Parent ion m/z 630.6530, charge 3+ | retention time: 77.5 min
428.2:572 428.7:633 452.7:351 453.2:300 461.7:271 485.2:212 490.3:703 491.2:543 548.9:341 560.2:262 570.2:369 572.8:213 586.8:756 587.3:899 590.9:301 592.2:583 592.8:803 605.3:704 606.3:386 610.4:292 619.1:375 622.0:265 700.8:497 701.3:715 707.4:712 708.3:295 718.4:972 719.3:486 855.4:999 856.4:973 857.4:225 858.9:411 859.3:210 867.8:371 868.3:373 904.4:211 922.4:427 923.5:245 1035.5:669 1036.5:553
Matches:
- [TMTpro]-WTDNTLHIDWER: very high
Modifications: a TMTpro tag on the N-terminus; Chemical formula: C79[13C]7H125N21[15N]2O25; Precursor mass error: -1.1 ppm; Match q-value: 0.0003; Protein: Uncharacterized protein (KY5_0905c, A0A291Q325); Protein positions: 350-361; Neutral mass: 1888.937 Da; Stretches of unproven order: W1-D3, N4-T5, W10-E11
Labelled peaks:
y6	855.4
y5	718.4
b7^2	586.8
b3	707.4
y4	605.3
y3	490.3
b6	1035.5
y6^2	428.7
y9^2 or b2	592.2
b6 isotope	1036.5
b9^2 or y11^2	700.8
y5 isotope	719.3
b5	922.4
b11^2	858.9
b3 isotope	708.3
b5 isotope	923.5
y7^2	485.2
b5-H2O	904.4

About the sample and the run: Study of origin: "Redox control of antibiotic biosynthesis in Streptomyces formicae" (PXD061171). The sample material stems from Streptomyces formicae. Recorded for this sample: material: whole-cell biomass; medium: SFM agar; time: 5 days growth. enzyme=trypsin. Precursors were fragmented using CID; instrument: Orbitrap Eclipse. The fragment scans are low resolution (about ±0.5 m/z).